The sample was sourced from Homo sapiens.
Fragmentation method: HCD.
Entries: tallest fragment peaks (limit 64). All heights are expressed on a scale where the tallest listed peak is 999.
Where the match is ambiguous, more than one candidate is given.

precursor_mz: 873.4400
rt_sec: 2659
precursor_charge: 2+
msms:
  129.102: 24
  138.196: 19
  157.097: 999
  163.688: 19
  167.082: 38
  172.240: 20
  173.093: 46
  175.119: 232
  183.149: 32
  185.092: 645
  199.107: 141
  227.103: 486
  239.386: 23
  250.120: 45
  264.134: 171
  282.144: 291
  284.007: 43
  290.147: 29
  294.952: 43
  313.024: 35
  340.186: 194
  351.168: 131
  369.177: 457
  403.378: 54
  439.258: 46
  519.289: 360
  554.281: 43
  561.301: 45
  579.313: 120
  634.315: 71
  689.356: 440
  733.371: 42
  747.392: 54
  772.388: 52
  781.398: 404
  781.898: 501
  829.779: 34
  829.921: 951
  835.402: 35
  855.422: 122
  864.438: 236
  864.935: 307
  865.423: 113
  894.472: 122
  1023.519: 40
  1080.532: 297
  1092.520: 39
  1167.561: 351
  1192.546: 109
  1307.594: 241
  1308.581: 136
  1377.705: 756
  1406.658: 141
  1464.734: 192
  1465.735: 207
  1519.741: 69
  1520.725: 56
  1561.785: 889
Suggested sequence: SPPSPLSGEFLDTKDR
Confidence: confident
Modifications: none
Mass error: +1.3 ppm
Intensity explained: 79%
Backbone bonds with an ion: 13 of 15
Observed mass: 1744.865 Da
Residues the ladder does not order: P5-L6, T13-K14
Peak assignments:
m/z 175.119: y1
m/z 290.147: y2
m/z 519.289: y4
m/z 634.315: y5
m/z 747.392: y6
m/z 894.472: y7
m/z 1023.519: y8
m/z 1080.532: y9
m/z 1167.561: y10
m/z 1377.705: y12
m/z 689.356: y12²⁺
m/z 1464.734: y13
m/z 1561.785: y14
m/z 781.398: y14²⁺
m/z 829.921: y15²⁺
m/z 185.092: b2
m/z 282.144: b3
m/z 369.177: b4
m/z 579.313: b6
m/z 772.388: y14-H2O²⁺
m/z 167.082: b2-H2O
m/z 264.134: b3-H2O
m/z 351.168: b4-H2O
m/z 561.301: b6-H2O
m/z 157.097: a2
m/z 864.438: p-H2O²⁺
m/z 864.935: p-NH3²⁺
m/z 781.898: y14²⁺ isotope
m/z 1465.735: y13 isotope